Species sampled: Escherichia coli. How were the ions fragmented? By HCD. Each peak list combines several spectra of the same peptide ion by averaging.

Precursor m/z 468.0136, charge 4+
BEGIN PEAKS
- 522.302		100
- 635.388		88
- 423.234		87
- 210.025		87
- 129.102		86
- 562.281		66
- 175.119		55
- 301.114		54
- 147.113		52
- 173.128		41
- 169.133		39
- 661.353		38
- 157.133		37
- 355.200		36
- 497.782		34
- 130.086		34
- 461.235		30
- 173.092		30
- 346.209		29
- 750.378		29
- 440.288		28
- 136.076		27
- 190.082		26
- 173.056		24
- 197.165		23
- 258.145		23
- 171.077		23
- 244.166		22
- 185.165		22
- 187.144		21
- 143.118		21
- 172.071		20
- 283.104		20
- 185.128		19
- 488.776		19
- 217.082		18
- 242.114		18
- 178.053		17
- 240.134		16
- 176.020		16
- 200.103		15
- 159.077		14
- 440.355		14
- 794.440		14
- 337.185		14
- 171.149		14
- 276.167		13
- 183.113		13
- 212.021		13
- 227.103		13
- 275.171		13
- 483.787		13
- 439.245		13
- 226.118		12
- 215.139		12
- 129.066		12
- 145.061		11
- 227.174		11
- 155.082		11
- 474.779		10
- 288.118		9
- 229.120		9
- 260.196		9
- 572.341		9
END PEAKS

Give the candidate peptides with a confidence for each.
ESKKPEITVPVVTDAQK - 99%

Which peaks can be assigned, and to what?
129.102: y_1-H2O | 130.086: y_1-NH3 | 147.113: y_1 | 173.092: b_3²⁺ | 217.082: b_2 | 258.145: y_2-NH3 | 275.171: y_2 | 288.118: int. TDA | 337.185: int. KPE-H2O | 346.209: y_3 | 355.200: int. KPE | 461.235: y_4 | 497.782: b_9-H2O²⁺ | 562.281: y_5 | 661.353: y_6 | 794.440: b_7-H2O